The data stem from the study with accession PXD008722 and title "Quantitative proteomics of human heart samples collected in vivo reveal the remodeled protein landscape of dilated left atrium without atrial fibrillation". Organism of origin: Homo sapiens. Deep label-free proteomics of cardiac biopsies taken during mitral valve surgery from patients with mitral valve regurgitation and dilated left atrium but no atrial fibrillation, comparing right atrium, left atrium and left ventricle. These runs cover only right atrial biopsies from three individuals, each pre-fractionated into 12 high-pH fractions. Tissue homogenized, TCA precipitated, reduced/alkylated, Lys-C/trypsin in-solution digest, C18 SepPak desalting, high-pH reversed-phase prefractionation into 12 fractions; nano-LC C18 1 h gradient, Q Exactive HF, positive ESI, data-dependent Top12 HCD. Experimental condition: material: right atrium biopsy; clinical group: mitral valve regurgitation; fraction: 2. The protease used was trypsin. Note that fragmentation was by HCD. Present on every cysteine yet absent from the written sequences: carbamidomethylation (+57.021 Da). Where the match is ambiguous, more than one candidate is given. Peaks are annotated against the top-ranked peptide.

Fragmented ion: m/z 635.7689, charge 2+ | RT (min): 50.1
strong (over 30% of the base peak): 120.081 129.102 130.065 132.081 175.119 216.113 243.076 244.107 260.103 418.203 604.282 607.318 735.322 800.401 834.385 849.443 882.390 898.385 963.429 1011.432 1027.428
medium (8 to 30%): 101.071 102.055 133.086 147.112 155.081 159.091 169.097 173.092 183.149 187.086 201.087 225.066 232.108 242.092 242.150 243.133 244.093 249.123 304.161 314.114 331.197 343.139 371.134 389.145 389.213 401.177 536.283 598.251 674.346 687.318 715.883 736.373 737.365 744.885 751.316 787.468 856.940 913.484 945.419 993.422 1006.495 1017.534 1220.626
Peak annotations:
175.119 → y1
304.161 → y2
418.203 → y3
604.282 → y4
735.322 → y5
882.390 → y6
1011.432 → y7
260.103 → b2
389.145 → b3
401.177 → y3-NH3
993.422 → y7-H2O
598.251 → y8-H2O++
242.092 → b2-H2O
371.134 → b3-H2O
232.108 → a2
102.055 → imm E
120.081 → imm F
159.091 → imm W
Proposed peptide: GW(ox)EFMWNER
Assignment confidence: likely, 80%
Not ruled out: GWEFM(ox)WNER [long shot, 20%]
The site of the modification is ambiguous.